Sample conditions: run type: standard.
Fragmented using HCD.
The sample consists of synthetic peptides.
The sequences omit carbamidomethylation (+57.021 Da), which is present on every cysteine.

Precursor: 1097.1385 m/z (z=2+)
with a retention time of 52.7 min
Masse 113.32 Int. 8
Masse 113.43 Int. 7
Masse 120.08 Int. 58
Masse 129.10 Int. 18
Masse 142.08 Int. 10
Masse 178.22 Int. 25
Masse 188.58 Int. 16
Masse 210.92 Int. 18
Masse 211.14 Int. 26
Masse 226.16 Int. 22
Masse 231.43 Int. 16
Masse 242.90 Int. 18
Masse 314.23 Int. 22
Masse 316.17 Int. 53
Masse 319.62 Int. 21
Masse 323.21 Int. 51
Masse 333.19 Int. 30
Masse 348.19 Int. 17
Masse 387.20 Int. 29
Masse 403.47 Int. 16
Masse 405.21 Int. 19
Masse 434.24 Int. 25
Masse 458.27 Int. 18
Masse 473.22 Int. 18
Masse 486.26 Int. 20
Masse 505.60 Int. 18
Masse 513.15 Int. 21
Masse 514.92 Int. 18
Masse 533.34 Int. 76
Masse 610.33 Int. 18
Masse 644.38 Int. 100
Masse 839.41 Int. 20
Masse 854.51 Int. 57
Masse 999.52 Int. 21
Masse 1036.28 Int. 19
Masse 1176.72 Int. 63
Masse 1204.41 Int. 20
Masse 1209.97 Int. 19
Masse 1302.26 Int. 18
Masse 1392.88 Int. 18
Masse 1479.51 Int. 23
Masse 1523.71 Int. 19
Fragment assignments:
ion	m/z
y2+ +WK	333.19
y3+ +T	434.24
y5+ +PL	644.38
y7+ +PI	854.51
y10+ +PPK	1176.72
y1-H2O+	129.10
b3-H2O+	316.17
internal-PPK	323.21
internal-PPKPI	533.34
Imm-F	120.08
Best match: VSFLGVATIEPPKPIPLTWK
P(correct): 90%
Formula: C107H169N23O26; Calculated mass: 2192.2609 Da; Intensity explained: 47%; Bonds covered: 5 of 19; Order not fixed by the main ion series: V1-E10, P11-K13, P14-I15, P16-L17, W19-K20